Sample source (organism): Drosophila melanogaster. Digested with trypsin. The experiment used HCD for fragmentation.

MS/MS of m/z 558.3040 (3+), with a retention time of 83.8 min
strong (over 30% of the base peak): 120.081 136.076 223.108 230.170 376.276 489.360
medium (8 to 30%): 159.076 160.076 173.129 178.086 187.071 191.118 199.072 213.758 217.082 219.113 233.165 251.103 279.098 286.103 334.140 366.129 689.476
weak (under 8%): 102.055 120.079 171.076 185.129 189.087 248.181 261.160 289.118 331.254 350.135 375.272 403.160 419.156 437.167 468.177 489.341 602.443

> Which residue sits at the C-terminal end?
K, that is, lysine.

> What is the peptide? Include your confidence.
SYDAFLASESLIK[TMT6plex], probability 0.99

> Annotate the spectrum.
102.055 immonium E, 120.081 immonium F, 136.076 immonium Y, 159.076 AS internal, 185.129 LA internal, 187.071 DA internal, 189.087 SE-CO internal, 191.118 AF-CO internal, 199.072 SE-H2O internal, 217.082 SE internal, 219.113 AF internal, 223.108 a(2), 230.170 intact tag, 233.165 FL-CO internal, 251.103 b(2), 261.160 FL internal, 279.098 YD internal, 334.140 DAF internal, 350.135 YDA internal, 366.129 b(3), 376.276 y(1), 419.156 b(4)-H2O, 437.167 b(4), 489.360 y(2), 602.443 y(3), 689.476 y(4)

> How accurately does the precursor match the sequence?
Using the theoretical m/z of 558.3047, one obtains an error of -1.2 ppm.